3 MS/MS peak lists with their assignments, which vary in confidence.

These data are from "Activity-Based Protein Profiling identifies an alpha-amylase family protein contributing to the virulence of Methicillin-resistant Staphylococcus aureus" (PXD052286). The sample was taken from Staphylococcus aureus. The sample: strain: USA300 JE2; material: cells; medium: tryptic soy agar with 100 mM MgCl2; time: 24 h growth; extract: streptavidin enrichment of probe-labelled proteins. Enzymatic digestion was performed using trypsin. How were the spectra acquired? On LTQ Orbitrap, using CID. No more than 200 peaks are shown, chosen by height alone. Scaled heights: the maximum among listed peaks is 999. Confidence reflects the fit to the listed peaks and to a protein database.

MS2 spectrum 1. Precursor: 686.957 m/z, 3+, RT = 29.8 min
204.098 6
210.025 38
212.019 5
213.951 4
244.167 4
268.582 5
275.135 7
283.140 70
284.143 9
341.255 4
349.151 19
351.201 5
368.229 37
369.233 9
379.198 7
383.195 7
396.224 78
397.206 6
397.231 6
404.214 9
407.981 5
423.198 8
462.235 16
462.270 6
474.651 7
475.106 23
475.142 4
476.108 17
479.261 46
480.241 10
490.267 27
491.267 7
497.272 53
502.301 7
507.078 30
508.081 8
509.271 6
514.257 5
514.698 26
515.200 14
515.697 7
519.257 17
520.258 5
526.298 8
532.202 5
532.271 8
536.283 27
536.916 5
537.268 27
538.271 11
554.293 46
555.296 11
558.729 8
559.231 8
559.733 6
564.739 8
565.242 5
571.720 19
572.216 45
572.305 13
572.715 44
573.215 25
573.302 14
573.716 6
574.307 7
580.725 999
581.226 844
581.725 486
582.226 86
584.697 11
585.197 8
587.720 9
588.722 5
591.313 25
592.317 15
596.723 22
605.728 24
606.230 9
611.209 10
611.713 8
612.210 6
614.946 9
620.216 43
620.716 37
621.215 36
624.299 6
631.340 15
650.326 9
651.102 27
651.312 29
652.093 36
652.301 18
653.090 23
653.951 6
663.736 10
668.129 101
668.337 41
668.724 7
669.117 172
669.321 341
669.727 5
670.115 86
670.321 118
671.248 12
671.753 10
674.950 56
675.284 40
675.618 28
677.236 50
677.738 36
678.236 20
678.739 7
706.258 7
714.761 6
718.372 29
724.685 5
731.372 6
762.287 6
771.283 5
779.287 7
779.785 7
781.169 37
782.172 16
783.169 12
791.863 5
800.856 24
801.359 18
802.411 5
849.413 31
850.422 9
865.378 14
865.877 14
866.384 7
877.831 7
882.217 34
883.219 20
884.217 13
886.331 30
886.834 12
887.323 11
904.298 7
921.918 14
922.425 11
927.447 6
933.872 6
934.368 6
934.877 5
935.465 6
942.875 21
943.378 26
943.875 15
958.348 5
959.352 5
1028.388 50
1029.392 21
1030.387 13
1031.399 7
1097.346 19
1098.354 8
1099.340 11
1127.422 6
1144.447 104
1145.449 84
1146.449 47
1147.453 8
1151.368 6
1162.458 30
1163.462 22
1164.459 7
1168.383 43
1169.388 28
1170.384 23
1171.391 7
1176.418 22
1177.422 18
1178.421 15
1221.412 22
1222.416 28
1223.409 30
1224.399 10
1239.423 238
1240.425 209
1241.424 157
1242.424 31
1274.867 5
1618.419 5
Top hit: M(ox)HDFNTMSTEMSEDVIR (confidence 55%); or MHDFNTM(ox)STEMSEDVIR (confidence 35%)
Peaks accounted for (top candidate): y4 = 502.301; y5 = 631.340; y6 = 718.372; y7 = 849.413; b6 = 762.287; b10^2+ = 605.728; b11^2+ = 671.248; b12^2+ = 714.761; b13^2+ = 779.287; b15^2+ = 886.331; b16^2+ = 942.875; b9-18^2+ = 532.202; b10-64 = 1146.449; b10-18^2+ = 596.723; b12-17^2+ = 706.258; b16-18^2+ = 933.872; b10^2+ isotope = 606.230; b11^2+ isotope = 671.753; b13^2+ isotope = 779.785; y7 isotope = 850.422; b15^2+ isotope = 886.834; b16-18^2+ isotope = 934.368; b16-18^2+ 2nd isotope = 934.877; b16^2+ isotope = 943.378; b16^2+ 2nd isotope = 943.875; b10-64 isotope = 1147.453

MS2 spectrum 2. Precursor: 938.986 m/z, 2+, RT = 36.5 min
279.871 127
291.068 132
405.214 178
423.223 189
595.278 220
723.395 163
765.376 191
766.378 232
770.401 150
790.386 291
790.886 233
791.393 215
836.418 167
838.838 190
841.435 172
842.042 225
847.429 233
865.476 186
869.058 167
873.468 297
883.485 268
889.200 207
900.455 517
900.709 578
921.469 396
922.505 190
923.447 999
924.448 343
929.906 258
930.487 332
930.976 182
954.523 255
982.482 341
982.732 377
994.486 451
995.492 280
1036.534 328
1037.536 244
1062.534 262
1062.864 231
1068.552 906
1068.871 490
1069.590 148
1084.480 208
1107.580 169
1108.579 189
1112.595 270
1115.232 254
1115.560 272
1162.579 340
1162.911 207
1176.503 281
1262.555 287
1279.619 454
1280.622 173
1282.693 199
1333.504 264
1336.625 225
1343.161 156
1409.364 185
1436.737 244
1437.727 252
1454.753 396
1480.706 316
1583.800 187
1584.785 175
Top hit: AASIVAEQIAGNDTIEFK (confidence 90%)
Order not shown by the fragments: A1-Q8, G11-I15, F17-K18
Peaks accounted for: y3 = 423.223; y8 = 923.447; y9 = 994.486; y10 = 1107.580; b8 = 770.401; b9 = 883.485; b10 = 954.523; b15 = 1454.753; b16 = 1583.800; y3-18 = 405.214; b9-18 = 865.476; b12-17 = 1108.579; b15-18 = 1436.737; b15-17 = 1437.727; prec-17^2+ = 930.487; y8 isotope = 924.448; y9 isotope = 995.492

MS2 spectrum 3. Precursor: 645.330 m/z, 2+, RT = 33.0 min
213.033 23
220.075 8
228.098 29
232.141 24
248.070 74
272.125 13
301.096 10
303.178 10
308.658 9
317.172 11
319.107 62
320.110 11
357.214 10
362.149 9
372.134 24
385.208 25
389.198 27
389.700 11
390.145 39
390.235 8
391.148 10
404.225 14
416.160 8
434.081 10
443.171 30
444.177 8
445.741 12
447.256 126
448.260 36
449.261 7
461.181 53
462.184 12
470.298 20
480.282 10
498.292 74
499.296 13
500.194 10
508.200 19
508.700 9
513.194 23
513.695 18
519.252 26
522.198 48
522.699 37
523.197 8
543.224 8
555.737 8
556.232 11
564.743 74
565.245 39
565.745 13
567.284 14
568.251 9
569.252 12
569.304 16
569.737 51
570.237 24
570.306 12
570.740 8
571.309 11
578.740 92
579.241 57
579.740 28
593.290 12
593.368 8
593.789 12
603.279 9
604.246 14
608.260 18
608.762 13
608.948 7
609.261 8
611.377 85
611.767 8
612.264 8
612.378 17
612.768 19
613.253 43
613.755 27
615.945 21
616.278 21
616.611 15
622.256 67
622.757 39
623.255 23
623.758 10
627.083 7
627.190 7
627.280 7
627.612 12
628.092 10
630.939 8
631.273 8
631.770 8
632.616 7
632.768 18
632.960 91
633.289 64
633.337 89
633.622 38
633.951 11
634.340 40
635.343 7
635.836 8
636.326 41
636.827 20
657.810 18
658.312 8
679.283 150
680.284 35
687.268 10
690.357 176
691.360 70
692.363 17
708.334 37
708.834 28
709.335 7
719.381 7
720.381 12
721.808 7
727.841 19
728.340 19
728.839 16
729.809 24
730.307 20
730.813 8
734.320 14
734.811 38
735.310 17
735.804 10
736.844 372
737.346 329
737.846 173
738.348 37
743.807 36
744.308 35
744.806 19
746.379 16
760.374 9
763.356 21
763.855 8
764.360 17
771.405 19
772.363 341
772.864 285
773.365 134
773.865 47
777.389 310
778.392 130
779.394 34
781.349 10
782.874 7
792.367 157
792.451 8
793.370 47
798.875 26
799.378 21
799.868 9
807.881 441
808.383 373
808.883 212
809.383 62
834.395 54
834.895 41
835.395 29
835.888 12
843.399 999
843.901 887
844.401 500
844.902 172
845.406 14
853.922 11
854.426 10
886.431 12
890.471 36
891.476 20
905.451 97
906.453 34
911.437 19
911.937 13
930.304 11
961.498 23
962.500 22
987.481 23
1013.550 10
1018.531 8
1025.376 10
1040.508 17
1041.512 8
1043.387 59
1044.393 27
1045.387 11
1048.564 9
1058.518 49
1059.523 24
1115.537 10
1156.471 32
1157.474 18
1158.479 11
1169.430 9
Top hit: GVDILIC(cam)DTAGR (confidence 99%)
Order not shown by the fragments: G1-V2
Peaks accounted for: y2 = 232.141; y3 = 303.178; y4 = 404.225; y5 = 519.252; y6 = 679.283; y7 = 792.367; y8 = 905.451; y9 = 1018.531; y10^2+ = 567.284; b3 = 272.125; b4 = 385.208; b5 = 498.292; b6 = 611.377; b7 = 771.405; b8 = 886.431; b9 = 987.481; b10 = 1058.518; b11 = 1115.537; b5-18 = 480.282; b6-18 = 593.368; b10-18 = 1040.508; a4 = 357.214; a5 = 470.298; prec-18^2+ = 636.326; b5 isotope = 499.296; b6 isotope = 612.378; prec-18^2+ isotope = 636.827; y6 isotope = 680.284; y7 isotope = 793.370; y8 isotope = 906.453; b10-18 isotope = 1041.512; b10 isotope = 1059.523